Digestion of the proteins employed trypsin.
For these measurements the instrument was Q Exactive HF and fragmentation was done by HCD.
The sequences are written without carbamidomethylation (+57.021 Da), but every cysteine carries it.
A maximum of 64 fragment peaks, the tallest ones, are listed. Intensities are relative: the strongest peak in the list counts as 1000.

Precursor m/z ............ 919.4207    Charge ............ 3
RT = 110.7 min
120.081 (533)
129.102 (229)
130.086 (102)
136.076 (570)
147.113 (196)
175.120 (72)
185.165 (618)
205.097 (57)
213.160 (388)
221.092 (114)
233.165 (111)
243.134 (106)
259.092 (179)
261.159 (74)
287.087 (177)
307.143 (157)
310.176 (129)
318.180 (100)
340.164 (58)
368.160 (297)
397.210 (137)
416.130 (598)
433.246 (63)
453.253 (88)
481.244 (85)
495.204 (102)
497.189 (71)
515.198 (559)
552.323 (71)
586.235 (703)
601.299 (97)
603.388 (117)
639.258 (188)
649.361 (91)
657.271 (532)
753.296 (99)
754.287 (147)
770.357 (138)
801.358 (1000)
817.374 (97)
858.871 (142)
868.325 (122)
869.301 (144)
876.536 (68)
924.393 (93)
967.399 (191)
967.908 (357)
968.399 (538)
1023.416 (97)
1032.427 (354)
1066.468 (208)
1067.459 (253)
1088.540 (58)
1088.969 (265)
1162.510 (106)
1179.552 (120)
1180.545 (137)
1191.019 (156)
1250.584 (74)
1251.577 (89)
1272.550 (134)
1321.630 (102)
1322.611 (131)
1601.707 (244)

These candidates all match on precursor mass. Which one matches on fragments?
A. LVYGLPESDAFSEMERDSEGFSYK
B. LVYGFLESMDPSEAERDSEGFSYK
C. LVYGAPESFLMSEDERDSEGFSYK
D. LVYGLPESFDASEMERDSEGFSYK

B

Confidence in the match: 99%
Peak annotations:
immonium F: 120.081
y1-H2O: 129.102
y1-NH3: 130.086
immonium Y: 136.076
y1: 147.113
a2: 185.165
int GF: 205.097
b2: 213.160
int YG: 221.092
int FL-CO: 233.165
int LE: 243.134
int FL: 261.159
y2: 310.176
int GFL: 318.180
int YGF: 368.160
y3: 397.210
b4: 433.246
int YGFL: 481.244
y5: 601.299
y14++: 801.358
y7: 817.374
y15++: 858.871
y16++: 924.393
y17++: 967.908
y18-H2O++: 1023.416
y18++: 1032.427
y19++: 1088.969
y20++: 1162.510
y21++: 1191.019
y22++: 1272.550
b12-H2O: 1321.630
y14: 1601.707